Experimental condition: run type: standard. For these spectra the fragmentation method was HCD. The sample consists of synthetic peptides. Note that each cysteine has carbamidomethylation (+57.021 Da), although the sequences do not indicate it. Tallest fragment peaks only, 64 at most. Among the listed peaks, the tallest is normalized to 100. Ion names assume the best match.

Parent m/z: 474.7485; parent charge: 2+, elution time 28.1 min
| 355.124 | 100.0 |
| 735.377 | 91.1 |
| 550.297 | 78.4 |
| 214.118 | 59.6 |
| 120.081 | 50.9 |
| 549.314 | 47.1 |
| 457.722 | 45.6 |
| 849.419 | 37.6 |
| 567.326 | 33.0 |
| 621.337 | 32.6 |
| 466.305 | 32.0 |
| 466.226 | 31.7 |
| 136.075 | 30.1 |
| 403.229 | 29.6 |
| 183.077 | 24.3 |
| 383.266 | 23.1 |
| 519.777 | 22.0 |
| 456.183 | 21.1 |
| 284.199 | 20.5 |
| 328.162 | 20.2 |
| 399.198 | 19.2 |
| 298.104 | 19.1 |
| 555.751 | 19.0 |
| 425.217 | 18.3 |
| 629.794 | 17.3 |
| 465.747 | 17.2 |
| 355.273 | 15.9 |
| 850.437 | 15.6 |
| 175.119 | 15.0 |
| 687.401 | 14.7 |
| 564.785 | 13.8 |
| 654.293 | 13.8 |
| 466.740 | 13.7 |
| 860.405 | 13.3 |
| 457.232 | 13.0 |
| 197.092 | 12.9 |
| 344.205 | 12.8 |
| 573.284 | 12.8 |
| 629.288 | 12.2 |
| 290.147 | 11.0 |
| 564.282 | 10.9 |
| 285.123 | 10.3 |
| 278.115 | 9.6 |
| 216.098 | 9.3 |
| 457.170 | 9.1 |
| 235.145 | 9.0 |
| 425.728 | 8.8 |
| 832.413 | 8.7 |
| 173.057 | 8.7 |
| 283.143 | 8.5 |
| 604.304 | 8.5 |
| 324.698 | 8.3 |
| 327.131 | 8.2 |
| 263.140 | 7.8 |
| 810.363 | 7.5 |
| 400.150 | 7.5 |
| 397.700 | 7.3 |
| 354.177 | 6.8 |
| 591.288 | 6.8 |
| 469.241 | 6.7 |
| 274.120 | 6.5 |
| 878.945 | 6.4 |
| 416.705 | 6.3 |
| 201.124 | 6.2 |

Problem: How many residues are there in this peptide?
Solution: Residue count: 8.

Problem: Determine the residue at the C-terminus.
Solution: Arginine, i.e. R.

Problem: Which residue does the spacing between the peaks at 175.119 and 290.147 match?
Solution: Observed difference: 115.028. Matching residue: aspartate (D). Residue mass: 115.027.

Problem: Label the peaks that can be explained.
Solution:
mz,ion
175.119,y1
290.147,y2
403.229,y3
550.297,y4
621.337,y5
735.377,y6
849.419,y7
425.217,y7²⁺
214.118,b2
328.162,b3
399.198,b4
604.304,y5-NH3
416.705,y7-NH3²⁺
197.092,b2-NH3
465.747,precursor-H2O²⁺
120.081,immonium F

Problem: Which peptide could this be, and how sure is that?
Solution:
1. VNNAFLDR (almost certain, 99%)

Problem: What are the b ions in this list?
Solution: b2, b3 and b4.

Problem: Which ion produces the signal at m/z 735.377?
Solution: m/z: 735.377 | Ion: y6 | Description: the last 6 residues (NAFLDR), charge 1+

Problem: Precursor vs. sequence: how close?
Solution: Error in ppm: 0.0 (calculated m/z 474.7485).

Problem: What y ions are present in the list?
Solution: y1, y2, y3, y4, y5, y6 and y7.